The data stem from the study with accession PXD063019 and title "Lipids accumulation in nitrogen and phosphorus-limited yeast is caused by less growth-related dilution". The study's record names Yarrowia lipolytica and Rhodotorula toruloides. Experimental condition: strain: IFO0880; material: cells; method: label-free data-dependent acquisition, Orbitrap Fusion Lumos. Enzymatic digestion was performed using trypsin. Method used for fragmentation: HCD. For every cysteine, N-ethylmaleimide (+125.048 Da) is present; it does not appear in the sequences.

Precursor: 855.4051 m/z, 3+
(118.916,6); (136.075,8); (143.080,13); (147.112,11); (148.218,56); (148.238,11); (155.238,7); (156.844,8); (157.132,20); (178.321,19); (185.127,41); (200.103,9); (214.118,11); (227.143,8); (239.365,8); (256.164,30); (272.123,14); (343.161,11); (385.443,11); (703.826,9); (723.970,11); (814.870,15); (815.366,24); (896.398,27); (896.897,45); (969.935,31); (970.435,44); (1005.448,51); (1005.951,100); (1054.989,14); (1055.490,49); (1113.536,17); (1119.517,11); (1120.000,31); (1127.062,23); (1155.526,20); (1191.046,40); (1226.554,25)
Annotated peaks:
ion	m/z
immonium Y	136.075
y1+	147.112
a2+	157.132
b2+	185.127
internal-AAA	214.118
b3+	256.164
internal-AAE	272.123
internal-AAAE	343.161
y15++	814.870
y15++ 13C	815.366
y16++	896.398
y16++ 13C	896.897
y17++	969.935
y17++ 13C	970.435
y18++	1005.448
y18++ 13C	1005.951
y19++	1054.989
y10+	1113.536
y20++	1119.517
Match: LAAAEVAFYSAQDNPFHDANLGDK (confidence 0.90)
Mods: none | Theoretical neutral mass: 2563.1979 Da | Mass error: -1.7 ppm | Explained intensity: 59% | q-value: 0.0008 | Stretches of unproven order: L1-A2, S10-N14, P15-D23